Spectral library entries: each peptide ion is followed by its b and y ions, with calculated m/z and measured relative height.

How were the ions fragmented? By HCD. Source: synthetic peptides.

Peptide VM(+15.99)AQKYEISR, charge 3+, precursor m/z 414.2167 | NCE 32
[175.12, 27] <y(1)>
[188.12, 1] <y(3)²⁺>
[247.11, 14] <b(2)>
[262.15, 28] <y(2)>
[287.65, 2] <b(5)²⁺>
[318.15, 5] <b(3)>
[334.17, 1] <y(5)²⁺>
[369.19, 3] <b(6)²⁺>
[375.24, 53] <y(3)>
[398.22, 19] <y(6)²⁺>
[446.21, 3] <b(4)>
[462.25, 3] <y(7)²⁺>
[497.77, 21] <y(8)²⁺>
[504.28, 73] <y(4)>
[571.29, 32] <y(9)²⁺>
[574.30, 3] <b(5)>
[667.34, 100] <y(5)>
[737.37, 1] <b(6)>
[795.44, 59] <y(6)>
[866.41, 1] <b(7)>
[923.49, 13] <y(7)>
[994.53, 3] <y(8)>

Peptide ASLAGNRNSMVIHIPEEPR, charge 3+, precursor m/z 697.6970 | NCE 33
[159.08, 3] <b(2)>
[175.12, 22] <y(1)>
[272.17, 38] <y(2)>
[314.16, 6] <y(5)²⁺>
[401.21, 6] <y(3)>
[551.28, 9] <b(11)²⁺>
[627.31, 100] <y(5)>
[670.36, 7] <b(7)>
[676.35, 27] <b(13)²⁺>
[740.39, 27] <y(6)>
[871.44, 8] <b(9)>
[877.45, 26] <y(7)>
[910.46, 12] <b(17)²⁺>
[910.47, 12] <y(16)²⁺>
[1002.48, 20] <b(10)>
[1101.55, 29] <b(11)>
[1214.63, 44] <b(12)>

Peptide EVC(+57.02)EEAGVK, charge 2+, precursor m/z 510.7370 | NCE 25
[147.11, 13] <y(1)>
[229.12, 12] <b(2)>
[246.18, 3] <y(2)>
[303.20, 14] <y(3)>
[374.24, 17] <y(4)>
[389.15, 2] <b(3)>
[396.68, 100] <y(7)²⁺>
[446.22, 7] <y(8)²⁺>
[503.28, 30] <y(5)>
[632.33, 55] <y(6)>
[647.23, 1] <b(5)>
[718.27, 1] <b(6)>
[792.36, 86] <y(7)>
[874.36, 1] <b(8)>
[891.42, 1] <y(8)>

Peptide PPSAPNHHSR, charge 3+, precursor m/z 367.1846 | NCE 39
[175.12, 64] <y(1)>
[195.11, 6] <b(2)>
[200.11, 22] <y(3)²⁺>
[262.15, 67] <y(2)>
[268.64, 35] <y(4)²⁺>
[325.66, 23] <y(5)²⁺>
[353.18, 28] <b(4)>
[374.19, 59] <y(6)²⁺>
[399.21, 98] <y(3)>
[409.70, 14] <y(7)²⁺>
[536.27, 71] <y(4)>
[650.31, 46] <y(5)>
[747.36, 100] <y(6)>
[818.40, 29] <y(7)>
[905.43, 51] <y(8)>

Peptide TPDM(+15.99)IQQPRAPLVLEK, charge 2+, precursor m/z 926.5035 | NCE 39
[147.11, 100] <y(1)>
[199.11, 33] <b(2)>
[276.16, 48] <y(2)>
[314.13, 77] <b(3)>
[389.24, 46] <y(3)>
[461.17, 61] <b(4)>
[488.31, 16] <y(4)>
[574.25, 13] <b(5)>
[577.78, 16] <b(10)²⁺>
[626.31, 8] <b(11)²⁺>
[682.85, 9] <b(12)²⁺>
[698.44, 14] <y(6)>
[830.37, 9] <b(7)>
[1022.64, 89] <y(9)>
[1150.69, 35] <y(10)>
[1278.75, 41] <y(11)>
[1391.84, 17] <y(12)>
[1463.77, 7] <b(13)>

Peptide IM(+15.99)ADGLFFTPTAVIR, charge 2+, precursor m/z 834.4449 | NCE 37
[175.12, 27] <y(1)>
[261.13, 36] <b(2)>
[288.20, 8] <y(2)>
[332.16, 8] <b(3)>
[387.27, 5] <y(3)>
[447.19, 5] <b(4)>
[458.31, 6] <y(4)>
[504.21, 11] <b(5)>
[559.36, 3] <y(5)>
[656.41, 56] <y(6)>
[757.46, 38] <y(7)>
[904.53, 72] <y(8)>
[1051.59, 100] <y(9)>
[1164.68, 14] <y(10)>
[1221.70, 46] <y(11)>
[1336.73, 21] <y(12)>
[1407.76, 46] <y(13)>

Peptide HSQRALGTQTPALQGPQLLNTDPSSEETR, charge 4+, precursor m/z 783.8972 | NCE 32
[175.12, 5] <y(1)>
[225.10, 13] <b(2)>
[276.17, 11] <y(2)>
[347.19, 2] <b(6)²⁺>
[353.16, 2] <b(3)>
[375.70, 2] <b(7)²⁺>
[403.19, 20] <y(7)²⁺>
[405.21, 6] <y(3)>
[426.23, 3] <b(8)²⁺>
[454.58, 1] <b(13)³⁺>
[460.70, 1] <y(8)²⁺>
[490.26, 17] <b(9)²⁺>
[497.27, 2] <b(14)³⁺>
[509.26, 2] <b(4)>
[516.27, 7] <b(15)³⁺>
[534.25, 3] <y(4)>
[540.78, 27] <b(10)²⁺>
[548.63, 2] <b(16)³⁺>
[580.30, 5] <b(5)>
[589.31, 5] <b(11)²⁺>
[591.31, 2] <b(17)³⁺>
[621.28, 7] <y(5)>
[624.83, 35] <b(12)²⁺>
[629.01, 4] <b(18)³⁺>
[681.37, 19] <b(13)²⁺>
[693.38, 13] <b(6)>
[708.32, 9] <y(6)>
[738.40, 1] <b(21)³⁺>
[745.40, 24] <b(14)²⁺>
[750.40, 4] <b(7)>
[773.91, 27] <b(15)²⁺>
[793.89, 1] <y(14)²⁺>
[805.37, 100] <y(7)>
[822.43, 3] <b(16)²⁺>
[851.45, 5] <b(8)>
[886.46, 19] <b(17)²⁺>
[920.40, 14] <y(8)>
[943.01, 7] <b(18)²⁺>
[979.51, 7] <b(9)>
[999.55, 2] <b(19)²⁺>
[1021.44, 13] <y(9)>
[1080.55, 16] <b(10)>
[1135.49, 27] <y(10)>
[1248.57, 12] <y(11)>
[1361.73, 6] <b(13)>
[1489.79, 3] <b(14)>
[1546.81, 1] <b(15)>

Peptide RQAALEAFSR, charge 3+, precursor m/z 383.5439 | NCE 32
[175.12, 33] <y(1)>
[178.61, 4] <b(3)²⁺>
[205.11, 4] <y(3)²⁺>
[214.12, 3] <b(4)²⁺>
[240.63, 1] <y(4)²⁺>
[262.15, 35] <y(2)>
[285.17, 15] <b(2)>
[356.20, 44] <b(3)>
[409.22, 43] <y(3)>
[427.24, 100] <b(4)>
[480.26, 72] <y(4)>
[540.33, 45] <b(5)>
[609.30, 40] <y(5)>
[669.37, 23] <b(6)>
[722.38, 7] <y(6)>
[740.40, 3] <b(7)>

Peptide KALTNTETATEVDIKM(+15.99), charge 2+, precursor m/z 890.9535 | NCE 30
[166.05, 31] <y(1)>
[200.14, 6] <b(2)>
[294.15, 100] <y(2)>
[313.22, 16] <b(3)>
[407.23, 41] <y(3)>
[414.27, 7] <b(4)>
[522.26, 22] <y(4)>
[528.31, 8] <b(5)>
[580.79, 7] <b(11)²⁺>
[621.33, 11] <y(5)>
[629.36, 6] <b(6)>
[630.33, 6] <b(12)²⁺>
[687.84, 10] <b(13)²⁺>
[750.37, 8] <y(6)>
[758.40, 22] <b(7)>
[808.43, 9] <b(15)²⁺>
[851.42, 8] <y(7)>
[859.45, 49] <b(8)>
[922.46, 10] <y(8)>
[930.49, 25] <b(9)>
[1023.50, 7] <y(9)>
[1031.54, 16] <b(10)>
[1152.55, 6] <y(10)>
[1160.58, 17] <b(11)>
[1253.59, 6] <y(11)>
[1259.65, 13] <b(12)>
[1367.64, 4] <y(12)>
[1374.67, 37] <b(13)>
[1487.76, 8] <b(14)>

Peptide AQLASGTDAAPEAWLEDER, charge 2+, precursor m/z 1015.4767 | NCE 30
[175.12, 15] <y(1)>
[200.10, 22] <b(2)>
[304.16, 33] <y(2)>
[313.19, 19] <b(3)>
[384.22, 8] <b(4)>
[419.19, 10] <y(3)>
[548.23, 8] <y(4)>
[661.32, 13] <y(5)>
[744.35, 6] <b(8)>
[815.39, 7] <b(9)>
[847.39, 13] <y(6)>
[918.43, 21] <y(7)>
[1144.53, 100] <y(9)>
[1215.56, 24] <y(10)>
[1286.60, 22] <y(11)>
[1401.63, 17] <y(12)>
[1502.68, 8] <y(13)>
[1559.70, 23] <y(14)>
[1646.73, 23] <y(15)>
[1717.77, 11] <y(16)>

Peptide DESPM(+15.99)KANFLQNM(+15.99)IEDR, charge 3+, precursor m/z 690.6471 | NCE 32
[175.12, 40] <y(1)>
[245.08, 100] <b(2)>
[290.15, 34] <y(2)>
[332.11, 25] <b(3)>
[397.18, 5] <y(6)²⁺>
[419.19, 40] <y(3)>
[445.19, 6] <b(8)²⁺>
[461.21, 13] <y(7)²⁺>
[517.75, 4] <y(8)²⁺>
[518.72, 34] <b(9)²⁺>
[532.27, 58] <y(4)>
[679.31, 28] <y(5)>
[747.87, 6] <y(12)²⁺>
[775.33, 20] <b(7)>
[793.35, 89] <y(6)>
[821.39, 4] <y(13)²⁺>
[869.92, 27] <y(14)²⁺>
[889.37, 47] <b(8)>
[913.43, 12] <y(15)²⁺>
[921.41, 89] <y(7)>
[1034.49, 15] <y(8)>
[1036.44, 40] <b(9)>
[1149.52, 12] <b(10)>
[1366.64, 4] <y(11)>

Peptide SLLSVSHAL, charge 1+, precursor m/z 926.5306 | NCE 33
[201.12, 56] <b(2)>
[340.20, 100] <y(3)>
[401.24, 35] <b(4)>
[427.23, 93] <y(4)>
[613.33, 30] <y(6)>
[724.40, 41] <b(7)>
[795.44, 63] <b(8)>

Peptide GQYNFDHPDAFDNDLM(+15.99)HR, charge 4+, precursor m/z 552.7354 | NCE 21
[175.12, 1] <y(1)>
[186.09, 25] <b(2)>
[286.65, 2] <y(4)²⁺>
[312.18, 1] <y(2)>
[349.15, 2] <b(3)>
[401.19, 3] <y(6)²⁺>
[449.53, 3] <y(11)³⁺>
[458.70, 1] <y(7)²⁺>
[459.21, 2] <y(3)>
[463.19, 1] <b(4)>
[495.22, 1] <y(12)³⁺>
[533.56, 4] <y(13)³⁺>
[567.75, 1] <y(9)²⁺>
[572.30, 1] <y(4)>
[582.58, 7] <y(14)³⁺>
[610.26, 1] <b(5)>
[620.60, 21] <y(15)³⁺>
[625.27, 1] <y(10)²⁺>
[673.79, 5] <y(11)²⁺>
[674.95, 100] <y(16)³⁺>
[678.61, 1] <b(17)³⁺>
[704.28, 1] <b(12)²⁺>
[742.32, 1] <y(12)²⁺>
[799.84, 1] <y(13)²⁺>
[801.37, 1] <y(6)>
[818.82, 1] <b(14)²⁺>
[873.37, 2] <y(14)²⁺>
[916.39, 1] <y(7)>
[930.39, 1] <y(15)²⁺>

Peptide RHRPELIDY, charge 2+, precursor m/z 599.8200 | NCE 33
[182.08, 10] <y(1)>
[294.17, 2] <b(2)>
[297.11, 8] <y(2)>
[338.69, 18] <b(5)²⁺>
[395.23, 9] <b(6)²⁺>
[450.27, 6] <b(3)>
[451.77, 11] <b(7)²⁺>
[509.28, 100] <b(8)²⁺>
[521.77, 1] <y(8)²⁺>
[749.37, 4] <y(6)>
[789.45, 1] <b(6)>
[905.47, 3] <y(7)>
[1042.53, 9] <y(8)>